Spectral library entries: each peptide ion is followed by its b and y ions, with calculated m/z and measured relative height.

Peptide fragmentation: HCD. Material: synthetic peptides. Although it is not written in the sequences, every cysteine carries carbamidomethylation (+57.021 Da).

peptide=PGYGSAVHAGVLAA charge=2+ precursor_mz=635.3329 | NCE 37
155.081 62 b2
161.092 20 y2
318.145 16 b3
369.219 2 y8++
375.166 9 b4
385.185 48 b8++
420.704 30 b9++
449.214 100 b10++
462.198 4 b5
498.749 35 b11++
533.235 11 b6
555.291 3 b12++
632.304 19 b7
638.362 11 y7
769.363 11 b8
840.400 7 b9
897.421 19 b10
952.521 3 y11
996.490 23 b11
1109.574 3 b12
1172.606 5 y13

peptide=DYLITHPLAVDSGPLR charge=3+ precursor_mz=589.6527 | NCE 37
175.119 18 y1
193.132 2 y3++
279.098 42 b2
385.256 6 y3
392.182 10 b3
442.277 10 y4
512.793 10 y10++
529.309 58 y5
581.322 10 y11++
631.846 4 y12++
644.336 26 y6
688.388 6 y13++
743.405 12 y7
744.930 8 y14++
814.442 20 y8
927.526 10 y9
1024.579 100 y10
1161.637 4 y11
1262.685 2 y12

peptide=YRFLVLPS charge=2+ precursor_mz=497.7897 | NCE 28
203.103 100 y2
316.187 6 y3
580.324 5 b4
679.393 33 b5
792.477 95 b6

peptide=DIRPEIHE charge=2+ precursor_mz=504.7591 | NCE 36
148.060 4 y1
229.118 2 b2
285.119 37 y2
385.219 13 b3
398.203 5 y3
431.233 5 b7++
447.246 14 y7++
482.272 2 b4
611.315 100 b5
624.299 7 y5
724.399 61 b6
780.400 2 y6
861.458 2 b7

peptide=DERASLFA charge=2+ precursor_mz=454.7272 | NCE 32
237.123 23 y2
401.178 4 b3
472.215 2 b4
559.247 34 b5
664.378 1 y6
672.331 100 b6
819.400 16 b7

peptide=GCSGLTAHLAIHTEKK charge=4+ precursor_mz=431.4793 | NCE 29
147.113 31 y1
218.059 42 b2
253.153 2 y4++
275.208 22 y2
305.091 3 b3
321.682 14 y5++
359.545 9 y9+++
378.224 5 y6++
383.224 4 y10+++
413.743 8 y7++
416.907 27 y11+++
454.602 31 y12+++
470.285 17 y8++
473.609 40 y13+++
502.619 66 y14+++
505.298 27 y4
538.814 57 y9++
574.333 35 y10++
624.857 100 y11++
642.357 22 y5
681.399 26 y12++
709.909 20 y13++
755.441 7 y6
826.478 23 y7
939.562 16 y8

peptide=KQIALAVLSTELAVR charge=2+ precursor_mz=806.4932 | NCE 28
175.119 17 y1
257.161 18 b2
274.187 5 y2
345.224 7 y3
370.245 42 b3
441.282 39 b4
458.309 12 y4
513.321 1 b10++
554.366 55 b5
587.351 7 y5
625.403 41 b6
688.399 18 y6
724.472 42 b7
742.446 8 y14++
775.431 65 y7
837.556 29 b8
888.515 87 y8
924.588 8 b9
987.583 77 y9
1058.620 100 y10
1154.678 4 b11
1171.704 52 y11
1242.742 54 y12
1267.762 2 b12
1338.799 2 b13
1355.826 39 y13
1483.884 5 y14

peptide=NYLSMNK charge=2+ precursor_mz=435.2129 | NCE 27
147.113 5 y1
261.156 22 y2
278.114 20 b2
296.660 1 y5++
378.191 2 y6++
391.198 10 b3
392.196 16 y3
479.228 80 y4
592.312 100 y5
755.376 11 y6

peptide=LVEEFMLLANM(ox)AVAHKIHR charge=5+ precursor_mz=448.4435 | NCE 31
175.119 62 y1
213.160 43 b2
277.182 3 y4++
312.178 31 y2
342.202 24 b3
345.712 47 y5++
381.230 48 y6++
398.217 11 y10+++
421.896 11 y11+++
425.262 60 y3
430.764 46 y7++
459.591 12 y12+++
466.283 57 y8++
471.245 35 b4
539.801 41 y9++
553.357 63 y4
596.822 44 y10++
618.313 24 b5
632.341 100 y11++
688.883 24 y12++
690.416 49 y5
749.354 14 b6
761.453 77 y6
860.521 25 y7
862.438 3 b7
931.558 24 y8

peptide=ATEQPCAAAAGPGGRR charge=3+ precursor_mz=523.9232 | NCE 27
173.092 5 b2
302.135 1 b3
406.728 1 y9++
430.193 3 b4
442.246 2 y10++
522.262 3 y11++
570.788 100 y12++
634.817 17 y13++
699.339 24 y14++
749.863 2 y15++

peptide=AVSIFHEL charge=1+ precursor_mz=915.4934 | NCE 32
171.113 11 b2
258.145 25 b3
371.229 16 b4
398.203 100 y3
518.297 9 b5
545.272 41 y4
655.356 47 b6
745.388 12 y6
784.399 43 b7

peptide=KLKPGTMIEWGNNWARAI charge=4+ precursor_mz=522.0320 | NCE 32
132.102 15 y1
203.139 4 y2
242.186 9 b2
308.682 5 y5++
359.240 22 y3
365.703 1 y6++
370.281 7 b3
378.725 4 b7++
430.277 100 y4
435.267 5 b8++
490.590 1 b13+++
499.789 11 b9++
592.828 3 b10++
616.357 25 y5
621.339 7 b11++
625.403 1 b6
678.361 6 b12++
730.399 8 y6
735.382 7 b13++
756.444 4 b7
828.422 2 b14++
844.442 2 y7
869.528 3 b8
998.570 5 b9

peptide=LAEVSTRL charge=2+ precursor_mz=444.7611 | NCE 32
132.102 2 y1
185.128 47 b2
238.645 2 y4++
288.203 3 y2
314.171 14 b3
389.251 7 y3
476.283 63 y4
575.351 56 y5
704.394 100 y6
757.420 3 b7
775.431 66 y7